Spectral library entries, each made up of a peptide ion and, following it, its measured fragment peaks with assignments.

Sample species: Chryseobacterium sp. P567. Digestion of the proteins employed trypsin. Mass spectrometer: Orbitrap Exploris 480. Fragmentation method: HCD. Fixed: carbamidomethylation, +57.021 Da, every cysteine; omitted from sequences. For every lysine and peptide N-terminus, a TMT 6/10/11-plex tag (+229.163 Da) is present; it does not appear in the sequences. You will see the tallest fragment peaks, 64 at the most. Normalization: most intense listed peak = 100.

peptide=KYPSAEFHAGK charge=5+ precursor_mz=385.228
1) (110.071,47%) <H immonium>
2) (120.081,15%) <F immonium>
3) (136.076,25%) <Y immonium>
4) (139.087,9%)
5) (157.097,2%)
6) (181.109,3%) <int. HA-CO>
7) (183.076,3%) <int. AE-H2O>
8) (201.087,2%) <int. AE>
9) (202.078,17%)
10) (203.118,4%)
11) (209.103,5%) <int. HA>
12) (213.637,5%)
13) (227.634,3%)
14) (230.170,23%) <intact tag>
15) (248.181,2%)
16) (251.122,3%)
17) (257.140,4%) <int. FH-CO>
18) (264.155,4%)
19) (268.108,2%)
20) (279.663,8%)
21) (280.220,23%)
22) (285.135,9%) <int. FH>
23) (287.192,2%)
24) (292.156,3%)
25) (293.717,2%)
26) (294.218,52%) <b1++>
27) (296.862,4%)
28) (298.103,2%)
29) (320.541,6%)
30) (321.200,24%) <y4++>
31) (336.685,15%)
32) (358.265,6%) <y1-H2O>
33) (361.752,57%)
34) (371.720,3%)
35) (372.222,23%)
36) (375.247,3%)
37) (375.750,100%) <b2++>
38) (376.277,17%) <y1>
39) (376.711,8%)
40) (394.735,8%) <y5++>
41) (396.167,5%) <int. EFH-H2O>
42) (414.177,5%) <int. EFH>
43) (428.763,2%)
44) (433.297,42%) <y2>
45) (442.762,9%)
46) (450.250,5%) <y6-H2O++>
47) (453.795,6%)
48) (454.260,6%)
49) (458.786,12%) <b4-H2O++>
50) (459.255,4%) <y6++>
51) (467.792,11%) <b4++>
52) (480.307,3%)
53) (485.216,3%) <int. AEFH>
54) (487.307,5%) <y3-NH3>
55) (490.319,6%)
56) (494.305,3%) <b5-H2O++>
57) (494.771,7%) <y7++>
58) (504.334,49%) <y3>
59) (538.289,4%) <y8++>
60) (558.827,7%) <b6-H2O++>
61) (587.429,3%) <b1>
62) (641.393,7%) <y4>
63) (672.362,2%)
64) (771.433,4%) <y5-NH3>
Estimated confidence: 99%

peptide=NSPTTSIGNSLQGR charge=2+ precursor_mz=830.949
1) (112.087,7%) <R-NH3 immonium>
2) (158.092,8%) <y1-NH3>
3) (175.119,28%) <y1>
4) (175.156,6%)
5) (176.159,7%)
6) (188.160,7%)
7) (202.078,70%)
8) (230.170,86%) <intact tag>
9) (232.140,10%) <y2>
10) (247.197,8%)
11) (316.219,16%) <a1>
12) (326.146,7%)
13) (343.172,6%) <y3-NH3>
14) (344.213,84%) <b1>
15) (360.199,9%) <y3>
16) (376.276,20%)
17) (403.250,48%) <a2>
18) (431.245,84%) <b2>
19) (502.283,14%)
20) (505.319,9%)
21) (529.310,21%)
22) (560.313,10%) <y5>
23) (594.807,11%)
24) (604.386,12%)
25) (616.324,30%)
26) (629.345,18%) <b4>
27) (633.353,17%)
28) (702.398,6%) <a5>
29) (716.387,31%)
30) (730.391,22%) <b5>
31) (731.379,27%) <y7>
32) (744.383,84%)
33) (786.391,12%)
34) (787.421,13%)
35) (798.911,20%)
36) (803.419,56%)
37) (808.930,35%)
38) (813.414,17%)
39) (814.395,7%)
40) (815.939,17%)
41) (817.424,29%) <b6>
42) (821.938,43%) <p-H2O++>
43) (822.432,87%) <p-NH3++>
44) (844.463,11%) <y8>
45) (902.512,7%) <a7>
46) (912.496,7%) <b7-H2O>
47) (930.505,21%) <b7>
48) (931.496,26%) <y9>
49) (987.527,12%) <b8>
50) (1032.545,17%) <y10>
51) (1101.578,15%) <b9>
52) (1133.585,11%) <y11>
53) (1170.595,6%) <b10-H2O>
54) (1188.609,16%) <b10>
55) (1230.642,100%) <y12>
56) (1301.690,10%) <b11>
57) (1317.676,48%) <y13>
58) (1431.717,29%)
59) (1485.736,8%)
60) (1486.756,14%)
61) (1487.739,10%)
62) (1502.759,28%)
63) (1503.758,92%)
64) (1506.762,39%)
Estimated confidence: 90%

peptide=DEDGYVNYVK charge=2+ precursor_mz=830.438
1) (110.071,6%)
2) (136.076,8%) <Y immonium>
3) (173.150,3%)
4) (175.119,11%)
5) (184.097,3%)
6) (188.160,4%)
7) (201.123,3%)
8) (202.077,64%)
9) (209.128,4%)
10) (209.140,6%)
11) (230.170,57%) <intact tag>
12) (247.128,8%)
13) (273.212,4%)
14) (330.154,4%)
15) (331.157,5%)
16) (345.197,18%) <b1>
17) (359.213,5%)
18) (360.212,5%)
19) (376.275,52%) <y1>
20) (376.304,3%)
21) (432.228,3%)
22) (444.241,8%)
23) (446.245,8%) <a2>
24) (474.239,14%) <b2>
25) (475.344,15%) <y2>
26) (490.318,6%)
27) (492.250,22%)
28) (517.281,7%)
29) (519.244,7%)
30) (561.357,5%)
31) (589.266,100%) <b3>
32) (638.407,9%) <y3>
33) (646.289,6%) <b4>
34) (660.340,25%)
35) (660.421,5%)
36) (676.383,7%)
37) (731.321,68%)
38) (735.419,3%) <y4-NH3>
39) (752.450,16%) <y4>
40) (759.407,9%)
41) (781.356,6%) <a5>
42) (802.394,8%)
43) (809.350,12%) <b5>
44) (812.409,3%)
45) (821.431,8%) <p-H2O++>
46) (821.921,6%) <p-NH3++>
47) (851.518,8%) <y5>
48) (908.413,10%) <b6>
49) (914.466,3%)
50) (1014.576,4%) <y6>
51) (1022.461,13%) <b7>
52) (1071.601,64%) <y7>
53) (1140.625,5%)
54) (1157.522,5%) <a8>
55) (1164.979,4%)
56) (1185.523,13%) <b8>
57) (1186.646,10%)
58) (1284.592,8%) <b9>
59) (1315.669,6%) <y9>
60) (1423.681,3%)
61) (1430.691,3%)
62) (1501.729,5%)
63) (1502.727,19%)
64) (1505.738,15%)
Estimated confidence: 99%

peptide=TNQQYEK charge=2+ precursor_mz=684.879
1) (134.515,3%)
2) (134.627,5%)
3) (136.076,3%) <Y immonium>
4) (158.129,2%)
5) (173.150,3%)
6) (175.156,5%)
7) (176.160,8%)
8) (186.153,2%)
9) (188.160,5%)
10) (202.078,38%)
11) (230.170,67%) <intact tag>
12) (230.185,2%)
13) (248.180,3%)
14) (262.152,3%)
15) (287.192,4%)
16) (303.223,7%) <a1>
17) (331.218,19%) <b1>
18) (371.167,2%) <int. NQQ>
19) (376.276,30%) <y1>
20) (417.266,3%) <a2>
21) (445.261,13%) <b2>
22) (462.287,3%)
23) (505.318,17%) <y2>
24) (545.323,9%) <a3>
25) (573.320,16%) <b3>
26) (590.346,5%)
27) (606.317,2%)
28) (652.835,3%)
29) (654.355,4%)
30) (657.339,3%)
31) (661.878,2%)
32) (662.367,2%)
33) (662.867,6%)
34) (667.362,2%)
35) (668.382,27%) <y3>
36) (673.383,9%) <a4>
37) (675.876,13%) <p-H2O++>
38) (676.367,39%) <p-NH3++>
39) (701.378,22%) <b4>
40) (778.427,3%) <y4-H2O>
41) (779.413,6%) <y4-NH3>
42) (796.440,14%) <y4>
43) (806.419,2%)
44) (836.445,5%) <a5>
45) (864.439,11%) <b5>
46) (907.474,5%) <y5-NH3>
47) (924.497,10%) <y5>
48) (965.487,4%) <a6>
49) (993.484,17%) <b6>
50) (1010.506,2%)
51) (1011.493,13%)
52) (1021.516,3%) <y6-NH3>
53) (1038.540,20%) <y6>
54) (1139.589,17%)
55) (1164.576,4%)
56) (1167.602,2%)
57) (1176.568,2%)
58) (1192.603,2%)
59) (1193.602,15%)
60) (1194.602,17%)
61) (1210.626,50%)
62) (1210.806,2%)
63) (1211.626,100%)
64) (1212.804,2%)
Estimated confidence: 99%

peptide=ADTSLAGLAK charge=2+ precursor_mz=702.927
1) (138.637,3%)
2) (138.748,3%)
3) (138.861,4%)
4) (138.971,4%)
5) (173.149,10%)
6) (175.156,4%)
7) (186.153,7%)
8) (188.160,4%)
9) (202.077,53%)
10) (229.167,3%)
11) (230.170,100%) <intact tag>
12) (273.212,19%) <a1>
13) (301.207,34%) <b1>
14) (318.234,4%)
15) (319.218,3%)
16) (344.249,5%)
17) (376.275,63%) <y1>
18) (416.234,97%) <b2>
19) (447.312,53%) <y2>
20) (473.255,3%)
21) (489.286,7%) <a3>
22) (517.281,25%) <b3>
23) (534.339,2%)
24) (560.396,18%) <y3>
25) (576.319,9%) <a4>
26) (586.303,10%) <b4-H2O>
27) (604.313,53%) <b4>
28) (617.418,72%) <y4>
29) (625.871,3%)
30) (671.906,5%)
31) (680.913,15%)
32) (687.920,5%)
33) (688.455,62%) <y5>
34) (689.398,21%) <a5>
35) (693.921,41%) <p-H2O++>
36) (699.388,8%) <b5-H2O>
37) (717.397,58%) <b5>
38) (760.440,8%) <a6>
39) (775.429,3%)
40) (788.434,57%) <b6>
41) (801.537,23%) <y6>
42) (842.449,4%)
43) (845.454,57%) <b7>
44) (888.570,29%) <y7>
45) (930.544,14%) <a8>
46) (958.539,53%) <b8>
47) (971.605,3%) <y8-H2O>
48) (989.617,57%) <y8>
49) (1029.576,38%) <b9>
50) (1047.585,11%)
51) (1086.635,3%) <y9-H2O>
52) (1104.645,31%) <y9>
53) (1157.671,3%)
54) (1175.683,28%)
55) (1229.705,4%)
56) (1230.704,8%)
57) (1232.711,10%)
58) (1246.715,25%)
59) (1247.720,55%)
60) (1247.903,3%)
61) (1248.719,70%)
62) (1249.728,86%)
63) (1249.916,3%)
64) (1250.726,96%)
Estimated confidence: 99%